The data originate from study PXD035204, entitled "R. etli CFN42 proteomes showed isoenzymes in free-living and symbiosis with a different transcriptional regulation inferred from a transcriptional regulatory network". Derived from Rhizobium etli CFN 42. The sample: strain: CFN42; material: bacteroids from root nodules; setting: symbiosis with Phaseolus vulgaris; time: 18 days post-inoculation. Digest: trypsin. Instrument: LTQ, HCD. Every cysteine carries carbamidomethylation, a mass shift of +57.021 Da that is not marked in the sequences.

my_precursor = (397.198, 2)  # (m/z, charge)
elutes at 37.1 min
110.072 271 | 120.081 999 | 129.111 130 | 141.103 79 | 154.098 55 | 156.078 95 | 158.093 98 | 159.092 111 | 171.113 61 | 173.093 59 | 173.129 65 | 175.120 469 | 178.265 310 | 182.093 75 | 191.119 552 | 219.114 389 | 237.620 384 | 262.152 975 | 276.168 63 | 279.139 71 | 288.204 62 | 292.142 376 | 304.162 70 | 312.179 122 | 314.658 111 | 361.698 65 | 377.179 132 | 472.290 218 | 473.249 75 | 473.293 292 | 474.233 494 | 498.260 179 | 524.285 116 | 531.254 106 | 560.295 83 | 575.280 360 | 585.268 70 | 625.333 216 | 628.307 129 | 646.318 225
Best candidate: FATPN[Deamidated]SR
Confidence: very strong
Modified residues: deamidation on N5; Formula: C34H52N10O12; Calculated mass: 792.3766 Da; Intensity explained: 62%; Bonds covered: 6 of 6; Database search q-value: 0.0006; Source protein: ATP-dependent Clp protease proteolytic subunit 2 (clpP2, Q2K9U7); Residues: 121-127; Species: Rhizobium etli; Neutral mass: 792.381 Da; Residues the ladder does not order: none
Fragment assignments: imm. F 120.081, y1-NH3 158.093, internal AT 173.093, y1 175.120, a2 191.119, b2 219.114, y4++ 237.620, y2 262.152, y5-H2O++ 279.139, y6-H2O++ 314.658, y3 377.179, y4 474.233, y5 575.280, y6-H2O 628.307, y6 646.318